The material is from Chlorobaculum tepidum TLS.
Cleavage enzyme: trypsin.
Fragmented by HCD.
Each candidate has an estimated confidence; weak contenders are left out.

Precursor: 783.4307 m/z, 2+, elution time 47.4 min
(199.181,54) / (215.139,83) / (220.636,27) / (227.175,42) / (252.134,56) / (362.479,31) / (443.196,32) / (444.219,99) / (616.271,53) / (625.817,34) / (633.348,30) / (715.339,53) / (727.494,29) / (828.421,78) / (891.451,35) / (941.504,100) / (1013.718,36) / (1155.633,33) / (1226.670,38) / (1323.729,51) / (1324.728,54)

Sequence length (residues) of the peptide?
A total of 15 residues.

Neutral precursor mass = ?
(m/z − 1.00728) × 2 = 1564.847 Da.

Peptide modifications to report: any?
No, there is none to report.

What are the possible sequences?
EIPATLLLVGDGPDR
Match confidence: 99%

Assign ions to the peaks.
mz,ion
941.504,y9
444.219,y4
215.139,a2
828.421,y8
1324.728,y13 M+1
199.181,internal-LL-CO
616.271,y6
715.339,y7
1323.729,y13
227.175,internal-LL
1226.670,y12
1155.633,y11

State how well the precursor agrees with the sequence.
The theoretical value, m/z 783.4303, yields a relative error of +0.5 ppm.

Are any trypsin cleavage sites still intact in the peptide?
No, none.